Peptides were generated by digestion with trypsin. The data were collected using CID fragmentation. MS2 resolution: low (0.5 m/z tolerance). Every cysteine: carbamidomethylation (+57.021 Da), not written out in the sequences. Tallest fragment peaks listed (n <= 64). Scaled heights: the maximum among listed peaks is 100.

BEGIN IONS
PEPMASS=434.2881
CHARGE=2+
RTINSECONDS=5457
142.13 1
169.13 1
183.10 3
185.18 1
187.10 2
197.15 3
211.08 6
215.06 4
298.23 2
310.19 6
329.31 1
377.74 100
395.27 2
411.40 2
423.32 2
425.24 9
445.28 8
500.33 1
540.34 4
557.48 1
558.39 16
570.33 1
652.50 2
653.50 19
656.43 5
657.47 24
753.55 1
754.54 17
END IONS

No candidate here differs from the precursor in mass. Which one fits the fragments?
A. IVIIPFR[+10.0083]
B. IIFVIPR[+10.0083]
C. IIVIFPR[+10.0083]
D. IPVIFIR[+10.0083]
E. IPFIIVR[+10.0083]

D
The matched b and y ions number 3 for A, 4 for B, 3 for C, 12 for D and 6 for E.

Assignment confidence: secure
Ions assigned:
ion	m/z
a2	183.10
y1	185.18
b2	211.08
y2	298.23
b3	310.19
y6++	377.74
b4	423.32
p-H2O++	425.24
y3	445.28
y4-H2O	540.34
y4	558.39
y5	657.47
y6	754.54